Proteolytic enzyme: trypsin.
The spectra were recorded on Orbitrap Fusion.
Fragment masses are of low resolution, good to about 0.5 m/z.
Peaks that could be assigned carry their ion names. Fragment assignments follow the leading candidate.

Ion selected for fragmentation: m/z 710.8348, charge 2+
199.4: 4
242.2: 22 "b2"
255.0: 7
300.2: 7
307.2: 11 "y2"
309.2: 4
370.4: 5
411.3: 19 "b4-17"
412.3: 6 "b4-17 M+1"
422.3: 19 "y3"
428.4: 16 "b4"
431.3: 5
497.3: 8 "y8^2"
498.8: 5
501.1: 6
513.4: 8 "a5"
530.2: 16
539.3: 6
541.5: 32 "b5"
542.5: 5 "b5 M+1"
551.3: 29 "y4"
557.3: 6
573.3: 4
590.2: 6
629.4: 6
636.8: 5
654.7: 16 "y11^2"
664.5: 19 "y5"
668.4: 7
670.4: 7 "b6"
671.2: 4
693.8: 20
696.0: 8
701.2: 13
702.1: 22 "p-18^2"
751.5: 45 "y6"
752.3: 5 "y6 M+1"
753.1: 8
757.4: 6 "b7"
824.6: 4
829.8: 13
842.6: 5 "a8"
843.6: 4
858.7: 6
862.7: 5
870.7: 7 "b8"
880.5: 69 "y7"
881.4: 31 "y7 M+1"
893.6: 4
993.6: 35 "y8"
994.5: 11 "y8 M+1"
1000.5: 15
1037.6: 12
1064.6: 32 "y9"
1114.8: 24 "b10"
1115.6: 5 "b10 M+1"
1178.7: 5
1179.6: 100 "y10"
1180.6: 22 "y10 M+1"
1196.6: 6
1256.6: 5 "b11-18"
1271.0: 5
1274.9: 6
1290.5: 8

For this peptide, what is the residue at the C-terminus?
K, lysine.

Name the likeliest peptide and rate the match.
IQDAIESLEDC[Carbamidomethyl]K
Match confidence: firm

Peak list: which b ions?
b2, b4, b5, b6, b7, b8 and b10.